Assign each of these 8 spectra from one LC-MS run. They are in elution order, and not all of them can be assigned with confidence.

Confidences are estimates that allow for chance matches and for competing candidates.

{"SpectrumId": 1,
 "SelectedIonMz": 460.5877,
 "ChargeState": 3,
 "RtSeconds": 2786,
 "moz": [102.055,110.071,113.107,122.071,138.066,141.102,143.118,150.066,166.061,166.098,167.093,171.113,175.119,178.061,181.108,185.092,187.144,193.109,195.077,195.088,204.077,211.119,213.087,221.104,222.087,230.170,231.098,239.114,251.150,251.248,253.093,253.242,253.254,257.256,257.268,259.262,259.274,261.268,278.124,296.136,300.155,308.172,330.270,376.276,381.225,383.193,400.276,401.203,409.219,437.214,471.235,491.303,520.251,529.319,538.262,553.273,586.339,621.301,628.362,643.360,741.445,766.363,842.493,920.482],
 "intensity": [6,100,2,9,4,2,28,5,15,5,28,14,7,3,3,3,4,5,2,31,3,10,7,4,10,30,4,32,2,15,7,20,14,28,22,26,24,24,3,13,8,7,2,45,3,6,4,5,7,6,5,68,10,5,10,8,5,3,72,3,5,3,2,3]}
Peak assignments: 376.276 [y1 +K(+229.16)], 491.303 [y2 +D], 628.362 [y3 +H], 741.445 [y4 +I], 842.493 [y5 +T], 239.114 [b2 +TH], 296.136 [b3 +G], 409.219 [b4 +I], 538.262 [b5 +E], 221.104 [b2-H2O], 278.124 [b3-H2O], 520.251 [b5-H2O], 621.301 [b6-H2O], 211.119 [a2], 381.225 [a4], 143.118 [internal GI-CO], 167.093 [internal HG-CO], 171.113 [internal GI], 195.088 [internal HG], 213.087 [internal ET-H2O], 231.098 [internal ET], 251.150 [internal IH], 253.093 [internal HD], 300.155 [internal GIE], 308.172 [internal HGI], 401.203 [internal GIET], 437.214 [internal HGIE], 102.055 [imm. E], 110.071 [imm. H], 230.170 [tag ion]
Best candidate: THGIETIHDK(+229.16) 99%
Matched intensity: 66%

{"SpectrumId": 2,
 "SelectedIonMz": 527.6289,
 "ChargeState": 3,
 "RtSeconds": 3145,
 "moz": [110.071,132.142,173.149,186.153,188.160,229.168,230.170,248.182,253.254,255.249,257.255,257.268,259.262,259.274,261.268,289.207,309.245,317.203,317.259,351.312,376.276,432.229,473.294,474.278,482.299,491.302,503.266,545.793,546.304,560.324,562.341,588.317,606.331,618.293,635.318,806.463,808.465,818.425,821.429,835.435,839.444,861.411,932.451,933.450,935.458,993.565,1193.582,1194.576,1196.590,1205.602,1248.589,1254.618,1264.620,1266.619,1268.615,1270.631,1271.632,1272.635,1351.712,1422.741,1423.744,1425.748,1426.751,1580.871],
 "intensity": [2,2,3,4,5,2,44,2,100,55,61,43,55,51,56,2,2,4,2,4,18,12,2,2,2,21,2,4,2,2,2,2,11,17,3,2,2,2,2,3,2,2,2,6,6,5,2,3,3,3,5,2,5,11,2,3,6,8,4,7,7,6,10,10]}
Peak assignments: 376.276 [y1 +K(+229.16)], 491.302 [y2 +D], 606.331 [y3 +N(+0.98)], 482.299 [y4 2+ +K(+229.16)], 317.203 [b1 +(+229.16)-S], 432.229 [b2 +D], 503.266 [b3 +A], 618.293 [b4 +D], 545.793 [b6 2+ +K(+229.16)N(+0.98)], 1205.602 [b7 +D], 473.294 [y2-H2O], 474.278 [y2-NH3], 588.317 [y3-H2O], 289.207 [a1], 1580.871 [prec], 230.170 [tag ion]
Best candidate: (+229.16)-SDADK(+229.16)N(+0.98)DK(+229.16) 90%
Matched intensity: 21%

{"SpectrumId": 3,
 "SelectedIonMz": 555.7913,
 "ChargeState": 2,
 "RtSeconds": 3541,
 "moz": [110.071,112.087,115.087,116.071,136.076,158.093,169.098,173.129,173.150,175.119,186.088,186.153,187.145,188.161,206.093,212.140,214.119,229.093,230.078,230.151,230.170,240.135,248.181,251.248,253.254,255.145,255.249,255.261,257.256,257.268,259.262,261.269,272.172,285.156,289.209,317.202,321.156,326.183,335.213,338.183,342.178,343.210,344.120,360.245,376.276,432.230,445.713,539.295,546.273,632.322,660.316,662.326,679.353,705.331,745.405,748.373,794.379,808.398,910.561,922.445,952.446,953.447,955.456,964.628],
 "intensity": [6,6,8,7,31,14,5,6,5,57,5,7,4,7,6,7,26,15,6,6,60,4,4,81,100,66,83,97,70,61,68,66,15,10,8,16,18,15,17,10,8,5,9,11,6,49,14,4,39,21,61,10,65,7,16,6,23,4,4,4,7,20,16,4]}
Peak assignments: 175.119 [y1 +R], 338.183 [y2 +Y], 679.353 [y5 +NNI], 794.379 [y6 +N(+0.98)], 317.202 [b1 +(+229.16)-S], 432.230 [b2 +N(+0.98)], 546.273 [b3 +N], 660.316 [b4 +N], 158.093 [y1-NH3], 321.156 [y2-NH3], 662.326 [y5-NH3], 289.209 [a1], 632.322 [a4], 342.178 [internal NNI], 344.120 [internal N(+0.98)NN], 112.087 [imm. R-NH3], 136.076 [imm. Y], 230.170 [tag ion]
Best candidate: (+229.16)-SN(+0.98)NNIYR 99%
Matched intensity: 33%; Species: Mytilus galloprovincialis

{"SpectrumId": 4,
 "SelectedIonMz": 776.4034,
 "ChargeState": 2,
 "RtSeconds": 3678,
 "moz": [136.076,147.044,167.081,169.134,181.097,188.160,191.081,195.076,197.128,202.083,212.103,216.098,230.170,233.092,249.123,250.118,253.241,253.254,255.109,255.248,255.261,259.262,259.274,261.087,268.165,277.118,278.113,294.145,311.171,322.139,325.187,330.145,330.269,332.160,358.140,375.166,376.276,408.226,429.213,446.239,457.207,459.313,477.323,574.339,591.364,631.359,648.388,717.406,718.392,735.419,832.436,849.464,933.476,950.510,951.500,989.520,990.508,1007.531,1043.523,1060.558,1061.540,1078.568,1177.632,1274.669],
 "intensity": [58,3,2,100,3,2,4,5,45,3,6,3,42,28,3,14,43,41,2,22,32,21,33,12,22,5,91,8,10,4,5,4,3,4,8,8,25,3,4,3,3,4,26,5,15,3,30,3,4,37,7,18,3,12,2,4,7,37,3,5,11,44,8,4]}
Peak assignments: 376.276 [y1 +K(+229.16)], 477.323 [y2 +T], 591.364 [y3 +N], 648.388 [y4 +G], 735.419 [y5 +S], 849.464 [y6 +N], 950.510 [y7 +T], 1007.531 [y8 +G], 1078.568 [y9 +A], 1177.632 [y10 +V], 278.113 [b2 +YN], 375.166 [b3 +P], 459.313 [y2-H2O], 574.339 [y3-NH3], 631.359 [y4-NH3], 717.406 [y5-H2O], 718.392 [y5-NH3], 832.436 [y6-NH3], 933.476 [y7-NH3], 989.520 [y8-H2O], 990.508 [y8-NH3], 1060.558 [y9-H2O], 1061.540 [y9-NH3], 261.087 [b2-NH3], 358.140 [b3-NH3], 457.207 [b4-NH3], 250.118 [a2], 169.134 [internal PV-CO], 197.128 [internal PV], 202.083 [internal NS], 212.103 [internal NP], 216.098 [internal TN], 268.165 [internal PVA], 311.171 [internal NPV], 325.187 [internal PVAG], 136.076 [imm. Y], 230.170 [tag ion]
Best candidate: YNPVAGTNSGNTK(+229.16) 99%
Matched intensity: 72%; Species: Mytilus galloprovincialis

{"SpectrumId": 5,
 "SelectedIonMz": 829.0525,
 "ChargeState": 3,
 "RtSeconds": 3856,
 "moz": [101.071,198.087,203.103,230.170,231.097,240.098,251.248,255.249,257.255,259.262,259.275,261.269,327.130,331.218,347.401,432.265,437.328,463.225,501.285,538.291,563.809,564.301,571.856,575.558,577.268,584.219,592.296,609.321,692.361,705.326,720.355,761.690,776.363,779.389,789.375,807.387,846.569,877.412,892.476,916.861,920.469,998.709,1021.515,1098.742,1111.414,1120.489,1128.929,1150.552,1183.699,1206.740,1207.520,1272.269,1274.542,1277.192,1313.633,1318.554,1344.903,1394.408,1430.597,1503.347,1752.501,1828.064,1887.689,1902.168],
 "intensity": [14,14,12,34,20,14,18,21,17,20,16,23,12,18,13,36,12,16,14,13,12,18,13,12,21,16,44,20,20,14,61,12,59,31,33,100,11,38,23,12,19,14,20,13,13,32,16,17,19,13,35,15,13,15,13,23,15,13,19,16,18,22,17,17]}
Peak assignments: 463.225 [y4], 577.268 [y5 +N], 705.326 [y6 +Q], 776.363 [y7 +A], 877.412 [y8 +T], 1120.489 [y10 +NE], 1207.520 [y11 +S], 331.218 [b1 +(+229.16)-T], 432.265 [b2 +T], 592.296 [b3 +C(+57.02)], 720.355 [b4 +Q], 807.387 [b5 +S], 920.469 [b6 +L], 1021.515 [b7 +T], 1150.552 [b8 +E], 1318.554 [y12-NH3], 789.375 [b5-H2O], 564.301 [a3], 692.361 [a4], 779.389 [a5], 892.476 [a6], 203.103 [internal TE-CO], 231.097 [internal TE], 101.071 [imm. Q], 230.170 [tag ion]
Best candidate: (+229.16)-TTC(+57.02)QSLTEQSNETAQNSNSR 75%

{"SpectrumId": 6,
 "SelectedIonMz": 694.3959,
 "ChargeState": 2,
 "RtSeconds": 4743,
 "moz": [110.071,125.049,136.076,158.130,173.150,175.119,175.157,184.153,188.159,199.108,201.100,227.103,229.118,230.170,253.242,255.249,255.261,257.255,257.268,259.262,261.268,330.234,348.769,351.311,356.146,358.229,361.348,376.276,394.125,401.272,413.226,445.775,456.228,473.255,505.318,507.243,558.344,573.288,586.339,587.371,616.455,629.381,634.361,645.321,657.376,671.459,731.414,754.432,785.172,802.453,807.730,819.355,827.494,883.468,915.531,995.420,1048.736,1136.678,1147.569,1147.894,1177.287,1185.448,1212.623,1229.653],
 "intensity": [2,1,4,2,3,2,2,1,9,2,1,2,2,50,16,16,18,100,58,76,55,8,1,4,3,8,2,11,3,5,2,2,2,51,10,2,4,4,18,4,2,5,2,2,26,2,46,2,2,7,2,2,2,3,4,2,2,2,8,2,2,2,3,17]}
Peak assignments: 376.276 [y1 +K(+229.16)], 505.318 [y2 +Q(+0.98)], 634.361 [y3 +E], 731.414 [y4 +P], 802.453 [y5 +A], 915.531 [y6 +L], 358.229 [b1 +(+229.16)-Q], 473.255 [b2 +D], 586.339 [b3 +L], 657.376 [b4 +A], 754.432 [b5 +P], 883.468 [b6 +E], 456.228 [b2-NH3], 330.234 [a1], 558.344 [a3], 629.381 [a4], 356.146 [internal PEQ(+0.98)], 230.170 [tag ion]
Best candidate: (+229.16)-QDLAPEQ(+0.98)K(+229.16) 99%
Matched intensity: 37%; Species: Mytilus galloprovincialis

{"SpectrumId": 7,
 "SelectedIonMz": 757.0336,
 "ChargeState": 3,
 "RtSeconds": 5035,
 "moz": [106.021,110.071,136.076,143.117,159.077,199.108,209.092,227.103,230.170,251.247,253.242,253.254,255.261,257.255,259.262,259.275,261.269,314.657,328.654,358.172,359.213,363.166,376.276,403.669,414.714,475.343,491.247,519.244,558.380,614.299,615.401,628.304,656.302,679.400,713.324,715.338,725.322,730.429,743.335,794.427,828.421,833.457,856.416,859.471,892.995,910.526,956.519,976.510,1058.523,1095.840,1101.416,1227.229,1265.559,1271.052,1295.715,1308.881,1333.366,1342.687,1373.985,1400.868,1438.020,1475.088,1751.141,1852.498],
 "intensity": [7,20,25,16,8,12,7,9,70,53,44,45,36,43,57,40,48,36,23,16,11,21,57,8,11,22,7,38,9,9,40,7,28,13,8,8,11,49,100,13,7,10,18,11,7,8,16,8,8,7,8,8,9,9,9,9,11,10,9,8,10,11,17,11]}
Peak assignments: 376.276 [y1 +K(+229.16)], 475.343 [y2 +V], 679.400 [y4 +GM(+15.99)], 794.427 [y5 +N(+0.98)], 359.213 [b1 +(+229.16)-E], 519.244 [b2 +C(+57.02)], 656.302 [b3 +H], 328.654 [b3 2+], 743.335 [b4 +S], 856.416 [b5 +L], 558.380 [y3-CH4SO], 615.401 [y4-CH4SO], 730.429 [y5-CH4SO], 859.471 [y6-CH4SO], 956.519 [y7-CH4SO], 725.322 [b4-H2O], 363.166 [b4-H2O 2+], 491.247 [a2], 628.304 [a3], 715.338 [a4], 828.421 [a5], 110.071 [imm. H], 136.076 [imm. Y], 230.170 [tag ion]
Best candidate: (+229.16)-EC(+57.02)HSLYTEPEN(+0.98)GM(+15.99)VK(+229.16) 90%
Matched intensity: 47%; Species: Mytilus galloprovincialis

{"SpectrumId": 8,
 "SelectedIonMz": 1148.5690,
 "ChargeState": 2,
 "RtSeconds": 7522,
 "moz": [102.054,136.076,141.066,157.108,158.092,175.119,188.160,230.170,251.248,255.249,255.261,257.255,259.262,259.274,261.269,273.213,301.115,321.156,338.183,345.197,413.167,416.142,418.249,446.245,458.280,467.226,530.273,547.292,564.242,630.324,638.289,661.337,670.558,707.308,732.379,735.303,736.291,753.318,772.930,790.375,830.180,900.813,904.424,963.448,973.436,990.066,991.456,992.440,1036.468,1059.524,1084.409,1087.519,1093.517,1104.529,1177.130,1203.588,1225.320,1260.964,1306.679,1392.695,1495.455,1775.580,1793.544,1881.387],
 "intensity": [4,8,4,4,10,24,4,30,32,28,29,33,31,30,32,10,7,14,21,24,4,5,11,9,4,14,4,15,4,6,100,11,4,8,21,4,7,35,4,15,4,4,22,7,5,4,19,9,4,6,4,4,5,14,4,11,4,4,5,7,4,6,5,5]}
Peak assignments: 175.119 [y1 +R], 338.183 [y2 +Y], 467.226 [y3 +E], 638.289 [y5 +GN], 753.318 [y6 +N(+0.98)], 1093.517 [y9 +LNI], 1392.695 [y12 +SLV], 345.197 [b1 +(+229.16)-D], 446.245 [b2 +T], 547.292 [b3 +T], 661.337 [b4 +N], 790.375 [b5 +E], 904.424 [b6 +N], 991.456 [b7 +S], 1104.529 [b8 +L], 157.108 [y1-H2O], 158.092 [y1-NH3], 321.156 [y2-NH3], 564.242 [y4-NH3], 735.303 [y6-H2O], 736.291 [y6-NH3], 973.436 [b7-H2O], 1087.519 [b8-NH3], 418.249 [a2], 301.115 [internal GNE], 416.142 [internal N(+0.98)GNE], 102.054 [imm. E], 136.076 [imm. Y], 230.170 [tag ion]
Best candidate: (+229.16)-DTTNENSLVLNIN(+0.98)GNEYR 98%
Matched intensity: 54%; Species: Mytilus galloprovincialis

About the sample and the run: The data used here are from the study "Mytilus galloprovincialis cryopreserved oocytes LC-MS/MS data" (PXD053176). Sample: Mytilus galloprovincialis. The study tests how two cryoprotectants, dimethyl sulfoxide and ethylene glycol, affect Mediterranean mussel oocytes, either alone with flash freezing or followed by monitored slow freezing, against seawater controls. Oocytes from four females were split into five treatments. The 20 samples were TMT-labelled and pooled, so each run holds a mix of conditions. The protease used was trypsin. Analysis was carried out on LTQ Orbitrap Elite.